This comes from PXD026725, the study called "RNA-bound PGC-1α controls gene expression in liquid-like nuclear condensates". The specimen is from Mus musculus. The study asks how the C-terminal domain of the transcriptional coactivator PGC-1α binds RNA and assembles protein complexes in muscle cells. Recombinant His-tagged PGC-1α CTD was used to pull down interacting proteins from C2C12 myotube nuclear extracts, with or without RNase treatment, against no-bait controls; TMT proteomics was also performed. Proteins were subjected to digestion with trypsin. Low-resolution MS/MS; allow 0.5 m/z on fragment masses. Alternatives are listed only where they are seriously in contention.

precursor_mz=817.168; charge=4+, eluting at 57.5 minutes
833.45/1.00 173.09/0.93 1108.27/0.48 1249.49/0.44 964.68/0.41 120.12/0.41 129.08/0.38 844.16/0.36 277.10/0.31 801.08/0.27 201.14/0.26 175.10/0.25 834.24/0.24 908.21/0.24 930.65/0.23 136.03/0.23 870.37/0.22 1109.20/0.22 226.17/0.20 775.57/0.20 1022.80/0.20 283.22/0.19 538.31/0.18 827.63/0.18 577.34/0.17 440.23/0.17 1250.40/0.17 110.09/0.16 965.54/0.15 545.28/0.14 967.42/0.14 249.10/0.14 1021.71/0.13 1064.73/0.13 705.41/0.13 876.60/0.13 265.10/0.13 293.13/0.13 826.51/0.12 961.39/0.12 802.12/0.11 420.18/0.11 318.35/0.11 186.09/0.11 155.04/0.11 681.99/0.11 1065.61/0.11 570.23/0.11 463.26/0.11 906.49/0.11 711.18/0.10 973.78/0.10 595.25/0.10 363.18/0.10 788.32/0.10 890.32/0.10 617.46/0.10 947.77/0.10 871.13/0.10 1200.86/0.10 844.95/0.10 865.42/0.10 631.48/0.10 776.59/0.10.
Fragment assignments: 110.09: immonium H, 120.12: immonium F, 136.03: immonium Y, 173.09: a2, 175.10: y1, 201.14: b2, 577.34: y5, 705.41: y6, 711.18: y12(2+), 775.57: y13(2+), 801.08: y21(3+), 833.45: y22(3+), 844.16: y14(2+), 908.21: y15(2+), 930.65: y24(3+), 964.68: y16(2+), 973.78: y25(3+), 1022.80: y26(3+), 1064.73: y18(2+), 1108.27: y19(2+), 1200.86: y21(2+), 1249.49: y22(2+)
Candidate sequences:
  SIFEYEPGKSSILQHERPVSIYQSSIDR: 0.99
Modifications: none; Chemical formula: C145H225N39O47; Calculated mass: 3264.6415 Da; Bonds covered: 15 of 27; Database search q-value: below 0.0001; Source protein: Sorbin and SH3 domain-containing protein 2 (Sorbs2, Q3UTJ2); Location: 291-318; Observed mass: 3264.643 Da; Residues whose order the peaks leave open: S1-I2, Y5-E6, G8-K9, S11-I12, R17-Y22, S24-D27